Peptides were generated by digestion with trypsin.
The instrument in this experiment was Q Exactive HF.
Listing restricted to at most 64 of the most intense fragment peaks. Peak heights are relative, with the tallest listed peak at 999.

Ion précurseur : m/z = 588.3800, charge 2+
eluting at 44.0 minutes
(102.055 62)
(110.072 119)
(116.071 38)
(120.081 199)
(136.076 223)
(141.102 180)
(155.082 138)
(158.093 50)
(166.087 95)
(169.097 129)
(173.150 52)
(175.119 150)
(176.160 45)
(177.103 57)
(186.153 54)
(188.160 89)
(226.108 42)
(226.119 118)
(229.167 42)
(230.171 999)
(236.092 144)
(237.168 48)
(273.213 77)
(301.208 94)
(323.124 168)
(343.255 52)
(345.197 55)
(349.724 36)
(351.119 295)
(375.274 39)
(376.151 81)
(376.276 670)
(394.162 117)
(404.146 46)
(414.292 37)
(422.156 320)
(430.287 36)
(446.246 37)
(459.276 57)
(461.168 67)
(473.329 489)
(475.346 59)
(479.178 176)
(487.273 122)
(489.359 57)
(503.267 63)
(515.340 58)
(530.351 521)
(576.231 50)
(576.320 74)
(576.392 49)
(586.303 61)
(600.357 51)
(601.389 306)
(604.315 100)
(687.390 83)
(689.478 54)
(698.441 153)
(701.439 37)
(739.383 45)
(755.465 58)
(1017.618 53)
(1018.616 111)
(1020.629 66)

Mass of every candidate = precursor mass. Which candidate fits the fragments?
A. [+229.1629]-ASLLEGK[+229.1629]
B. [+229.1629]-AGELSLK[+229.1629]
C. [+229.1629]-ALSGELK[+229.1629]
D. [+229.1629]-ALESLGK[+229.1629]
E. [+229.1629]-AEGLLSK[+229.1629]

B, which is [+229.1629]-AGELSLK[+229.1629].

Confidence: 90%
Fragment ions: imm(E) (102.055), tag ion (230.171), a1 (273.213), b1 (301.208), y1 (376.276), a3 (459.276), b3 (487.273), y2 (489.359), y3 (576.392), b4 (600.357), b5 (687.390), y4 (689.478)